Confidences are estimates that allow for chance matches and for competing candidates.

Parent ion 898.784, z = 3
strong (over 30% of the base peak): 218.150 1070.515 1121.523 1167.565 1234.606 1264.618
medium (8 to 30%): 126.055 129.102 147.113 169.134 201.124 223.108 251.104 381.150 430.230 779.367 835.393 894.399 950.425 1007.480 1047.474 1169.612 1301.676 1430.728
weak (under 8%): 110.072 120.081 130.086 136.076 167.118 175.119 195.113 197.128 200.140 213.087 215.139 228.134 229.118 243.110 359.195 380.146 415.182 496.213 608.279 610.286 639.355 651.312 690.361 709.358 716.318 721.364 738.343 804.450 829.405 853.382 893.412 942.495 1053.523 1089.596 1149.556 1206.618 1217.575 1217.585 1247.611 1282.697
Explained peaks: 147.113 is y1 +K, 218.150 is y2 +A, 430.230 is y4 +PN(+0.98), 1070.515 is y11, 1167.565 is y12 +P, 1264.618 is y13 +P, 229.118 is b2 +DL, 415.182 is b4 +AD, 651.312 is b6 +VH, 779.367 is b7 +Q, 894.399 is b8 +D, 1007.480 is b9 +L, 1121.523 is b10 +N, 1234.606 is b11 +I, 1430.728 is b13 +PV, 129.102 is y1-H2O, 130.086 is y1-NH3, 200.140 is y2-H2O, 1149.556 is y12-H2O, 1217.575 is b11-NH3, 201.124 is a2, 1206.618 is a11, 167.118 is int(PP-CO), 169.134 is int(PV-CO), 195.113 is int(PP), 197.128 is int(PV), 213.087 is int(PN(+0.98)), 228.134 is int(LN), 381.150 is int(HQD), 110.072 is immonium H
First choice: DLADVHQDLNIPVPPPASAANEPN(+0.98)AK (firm, 98%)
PTMs: deamidation on N24; Calculated mass: 2693.3297 Da; Matched intensity: 66%; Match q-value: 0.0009; Source protein: Proteasome activator complex subunit 3 isoform X1 (LOC118268860, A0A9R0D430); Order not fixed by the main ion series: D1-L2, A3-D4, V5-H6, P12-V13, P16-E22, P23-N24

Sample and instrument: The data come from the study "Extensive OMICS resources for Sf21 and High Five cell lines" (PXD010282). The study covers Spodoptera frugiperda and Trichoplusia ni. Recorded for this sample: strain: Sf21; material: cells; extract: tryptic peptides, high pH reversed-phase prefractionated; method: MaxQuant Andromeda peak list, HCD FTMS. The digesting enzyme was trypsin. The software merged each recognised isotope cluster into one peak at charge 1.